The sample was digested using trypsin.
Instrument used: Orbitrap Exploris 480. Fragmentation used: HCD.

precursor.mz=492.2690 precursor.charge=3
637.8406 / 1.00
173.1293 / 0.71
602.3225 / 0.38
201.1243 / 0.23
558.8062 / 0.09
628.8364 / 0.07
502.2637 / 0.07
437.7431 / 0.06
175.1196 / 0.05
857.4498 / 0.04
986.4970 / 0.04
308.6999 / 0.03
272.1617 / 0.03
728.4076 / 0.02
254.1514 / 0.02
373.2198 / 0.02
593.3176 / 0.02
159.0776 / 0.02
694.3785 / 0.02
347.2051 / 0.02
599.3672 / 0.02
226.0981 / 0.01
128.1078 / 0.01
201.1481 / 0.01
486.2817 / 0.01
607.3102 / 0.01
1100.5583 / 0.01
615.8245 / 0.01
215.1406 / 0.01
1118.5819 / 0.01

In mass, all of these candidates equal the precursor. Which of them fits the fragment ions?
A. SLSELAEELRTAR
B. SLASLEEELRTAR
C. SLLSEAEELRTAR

Answer: B

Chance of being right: 99%
Explained peaks: 159.0776 (internal-AS); 173.1293 (a2); 175.1196 (y1); 201.1243 (b2); 254.1514 (b3-H2O); 272.1617 (b3); 308.6999 (y5²⁺); 347.2051 (y3); 373.2198 (y6²⁺); 437.7431 (y7²⁺); 486.2817 (y4-NH3); 502.2637 (y8²⁺); 558.8062 (y9²⁺); 593.3176 (y10-H2O²⁺); 599.3672 (y5-NH3); 602.3225 (y10²⁺); 628.8364 (y11-H2O²⁺); 637.8406 (y11²⁺); 694.3785 (y12²⁺); 728.4076 (y6-NH3); 857.4498 (y7-NH3); 986.4970 (y8-NH3)